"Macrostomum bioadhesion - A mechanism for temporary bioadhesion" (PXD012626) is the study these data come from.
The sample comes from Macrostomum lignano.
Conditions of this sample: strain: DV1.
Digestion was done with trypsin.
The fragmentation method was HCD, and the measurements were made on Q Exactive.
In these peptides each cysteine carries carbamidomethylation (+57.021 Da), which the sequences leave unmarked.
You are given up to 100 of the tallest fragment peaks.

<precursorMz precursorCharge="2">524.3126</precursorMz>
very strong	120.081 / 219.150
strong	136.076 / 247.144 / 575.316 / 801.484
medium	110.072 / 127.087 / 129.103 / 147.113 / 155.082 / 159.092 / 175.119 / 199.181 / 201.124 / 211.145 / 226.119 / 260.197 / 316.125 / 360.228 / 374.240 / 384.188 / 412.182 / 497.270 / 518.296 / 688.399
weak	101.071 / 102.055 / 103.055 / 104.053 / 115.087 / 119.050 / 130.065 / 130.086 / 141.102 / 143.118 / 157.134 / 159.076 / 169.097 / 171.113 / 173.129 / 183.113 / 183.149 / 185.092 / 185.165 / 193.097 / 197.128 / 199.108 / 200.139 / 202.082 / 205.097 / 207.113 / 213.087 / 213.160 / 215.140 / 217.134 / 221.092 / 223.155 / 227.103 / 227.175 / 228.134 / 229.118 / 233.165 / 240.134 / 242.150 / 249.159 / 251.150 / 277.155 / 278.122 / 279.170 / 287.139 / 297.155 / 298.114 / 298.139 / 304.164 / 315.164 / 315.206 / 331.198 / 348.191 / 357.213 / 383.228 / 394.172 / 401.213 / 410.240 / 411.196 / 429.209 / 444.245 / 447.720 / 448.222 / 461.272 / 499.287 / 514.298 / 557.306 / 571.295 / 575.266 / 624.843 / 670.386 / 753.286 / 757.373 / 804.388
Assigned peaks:
| m/z | ion |
|---|---|
| 147.113 | y1 +K |
| 260.197 | y2 +L |
| 374.240 | y3 +N |
| 461.272 | y4 +S |
| 518.296 | y5 +G |
| 575.316 | y6 +G |
| 688.399 | y7 +L |
| 801.484 | y8 +L |
| 247.144 | b2 +FV |
| 360.228 | b3 +L |
| 129.103 | y1-H2O |
| 130.086 | y1-NH3 |
| 357.213 | y3-NH3 |
| 444.245 | y4-NH3 |
| 557.306 | y6-H2O |
| 670.386 | y7-H2O |
| 219.150 | a2 |
| 143.118 | internal-LG-CO |
| 171.113 | internal-LG |
| 185.165 | internal-VL-CO |
| 199.181 | internal-LL-CO |
| 200.139 | internal-NL-CO |
| 202.082 | internal-SN |
| 213.160 | internal-VL |
| 227.175 | internal-LL |
| 228.134 | internal-NL |
| 297.155 | internal-SNL-H2O |
| 315.164 | internal-SNL |
| 316.125 | internal-GGSN |
| 120.081 | imm F |
Interpretation: FVLLGGSNLK
Chance of being right: 0.99
Mods: none
Elemental formula: C49H82N12O13
Precursor mass error: -1.7 ppm
Explained intensity: 62%
Cleavages seen: 8 of 9
Order not fixed by the main ion series: F1-V2